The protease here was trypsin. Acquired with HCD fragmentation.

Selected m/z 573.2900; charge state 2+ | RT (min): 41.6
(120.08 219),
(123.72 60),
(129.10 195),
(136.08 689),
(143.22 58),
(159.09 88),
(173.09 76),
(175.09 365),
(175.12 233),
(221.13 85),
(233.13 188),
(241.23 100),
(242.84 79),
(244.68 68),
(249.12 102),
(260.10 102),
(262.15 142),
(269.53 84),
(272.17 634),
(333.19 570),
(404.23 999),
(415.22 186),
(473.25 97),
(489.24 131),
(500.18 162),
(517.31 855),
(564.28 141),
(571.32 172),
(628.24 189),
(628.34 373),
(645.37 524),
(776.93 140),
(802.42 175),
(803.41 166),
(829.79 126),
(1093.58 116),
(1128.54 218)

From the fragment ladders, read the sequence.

Since the precursor at m/z 573.2900 has charge 2+, its neutral mass is 1144.565 Da.

With water plus a proton (19.018) as the starting point, the y ladder from the C-terminus reads:
y1 175.12: +156.10 = R
y2 262.15: +87.03 = S
y3 333.19: +71.04 = A
y4 404.23: +71.04 = A
y5 517.31: +113.08 = L/I
y6 645.37: +128.06 = Q
From the final y ion to the whole peptide (MH+): 500.20 = residues left unassigned

Putting the steps together: [500.20 Da]QLAASR. This is not a full sequence. L stands for leucine or isoleucine, which have the same mass.

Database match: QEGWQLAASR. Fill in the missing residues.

- QEGW: calculated 500.202, observed 500.20
Calculated mass 1144.563 Da; observed 1144.565 Da.

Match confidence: almost certain, 99%
Annotated peaks:
| m/z | ion |
|---|---|
| 159.09 | imm(W) |
| 175.12 | y1 |
| 262.15 | y2 |
| 333.19 | y3 |
| 404.23 | y4 |
| 517.31 | y5 |
| 628.34 | y6-17 |
| 645.37 | y6 |